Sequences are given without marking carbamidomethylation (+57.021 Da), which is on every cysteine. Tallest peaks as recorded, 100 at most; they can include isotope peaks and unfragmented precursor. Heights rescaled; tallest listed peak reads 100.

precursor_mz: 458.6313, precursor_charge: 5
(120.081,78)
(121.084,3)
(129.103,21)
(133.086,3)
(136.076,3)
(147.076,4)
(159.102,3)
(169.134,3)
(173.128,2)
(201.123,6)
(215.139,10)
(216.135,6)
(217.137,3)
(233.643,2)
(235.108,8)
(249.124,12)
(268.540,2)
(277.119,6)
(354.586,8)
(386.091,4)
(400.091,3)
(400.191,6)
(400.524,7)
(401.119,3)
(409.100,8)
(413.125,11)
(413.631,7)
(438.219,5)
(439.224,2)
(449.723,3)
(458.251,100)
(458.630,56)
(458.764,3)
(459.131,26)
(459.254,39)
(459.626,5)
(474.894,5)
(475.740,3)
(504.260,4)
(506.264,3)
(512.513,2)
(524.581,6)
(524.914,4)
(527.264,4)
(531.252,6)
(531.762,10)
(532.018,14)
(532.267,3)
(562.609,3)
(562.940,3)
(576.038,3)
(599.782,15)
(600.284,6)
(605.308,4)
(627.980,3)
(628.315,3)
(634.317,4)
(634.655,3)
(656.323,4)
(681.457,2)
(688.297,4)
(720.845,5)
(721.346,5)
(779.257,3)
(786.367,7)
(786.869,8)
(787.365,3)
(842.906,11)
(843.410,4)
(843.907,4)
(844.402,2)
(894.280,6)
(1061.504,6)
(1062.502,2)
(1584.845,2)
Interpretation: FEISKLMELHGEGGSGKRGEAG (probable)
PTMs: none | Formula: C97H157N29O33S | Monoisotopic mass: 2288.1219 Da | Matched intensity: 44% | Taxon: Trichoplusia ni
Matched peaks:
y2+ 147.08
y10++ 438.22
y12+ 1061.50
y12++ 531.25
y13++ 599.78
y13+++ 400.19
y14++ 656.32
y15++ 720.85
y16++ 786.37
y16+++ 524.58
y17++ 842.91
b2+ 277.12
a2+ 249.12
precursor^5 458.63
int(IS-CO) 173.13
int(IS) 201.12
int(SK) 216.14
imm(F) 120.08
imm(F) M+1 121.08
y13+++ M+1 400.52
y16+++ M+1 524.91
y13++ M+1 600.28
y15++ M+1 721.35
y16++ M+1 786.87
y16++ M+2 787.37
y17++ M+1 843.41
y17++ M+2 843.91
y17++ M+3 844.40
y12+ M+1 1062.50

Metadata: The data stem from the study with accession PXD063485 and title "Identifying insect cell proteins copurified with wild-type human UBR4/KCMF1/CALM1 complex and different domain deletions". The sample under study is from Trichoplusia ni. Conditions of this sample: strain: High Five cells; material: purified recombinant human UBR4/KCMF1/CALM1 complex with copurified insect proteins; extract: HisTrap affinity and size-exclusion purification. The protein sample was treated with Asp-N for digestion. Instrument: Orbitrap Exploris 480, HCD.